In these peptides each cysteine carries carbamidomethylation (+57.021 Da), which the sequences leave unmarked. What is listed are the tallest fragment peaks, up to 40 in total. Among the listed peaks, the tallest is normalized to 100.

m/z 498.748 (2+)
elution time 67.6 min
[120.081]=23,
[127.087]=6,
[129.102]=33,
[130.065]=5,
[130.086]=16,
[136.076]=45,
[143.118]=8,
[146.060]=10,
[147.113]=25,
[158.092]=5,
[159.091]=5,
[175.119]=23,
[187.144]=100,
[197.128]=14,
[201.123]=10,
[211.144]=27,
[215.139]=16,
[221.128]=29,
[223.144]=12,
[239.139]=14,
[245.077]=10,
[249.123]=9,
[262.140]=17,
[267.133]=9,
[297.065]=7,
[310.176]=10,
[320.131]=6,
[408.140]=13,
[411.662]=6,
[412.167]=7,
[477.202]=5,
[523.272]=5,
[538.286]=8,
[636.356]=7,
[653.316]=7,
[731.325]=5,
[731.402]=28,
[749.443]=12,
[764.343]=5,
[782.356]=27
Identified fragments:
a2 187.144
Y immonium 136.076
y1-18 129.102
y6 782.356
y1 147.113
y2 262.140
y1-17 130.086
b2 215.139
b2-18 197.128
internal EDY 408.140
internal ED 245.077
y4 538.286
y5 653.316
y6-18 764.343
ID: TIEDYIDK
Confidence in the match: secure
Also possible: n/a
Modified residues: none; Elemental formula: C44H69N9O17; Calculated mass: 995.4811 Da; Intensity explained: 54%; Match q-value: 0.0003; Protein match: Interleukin-1 receptor-associated kinase 4 (IRAK4, Q9NWZ3); Protein's organism: Homo sapiens; Observed mass: 995.481 Da; Order not shown by the fragments: T1-I2, Y5-I6

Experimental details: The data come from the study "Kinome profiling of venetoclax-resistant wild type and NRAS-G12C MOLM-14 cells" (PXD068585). This sample is of Homo sapiens origin. Recorded for this sample: strain: MOLM-14; material: cells; genotype: NRAS G12C; extract: multiplexed kinase inhibitor bead enrichment. The protease used was trypsin. MS/MS on Q Exactive HF, fragmentation by HCD.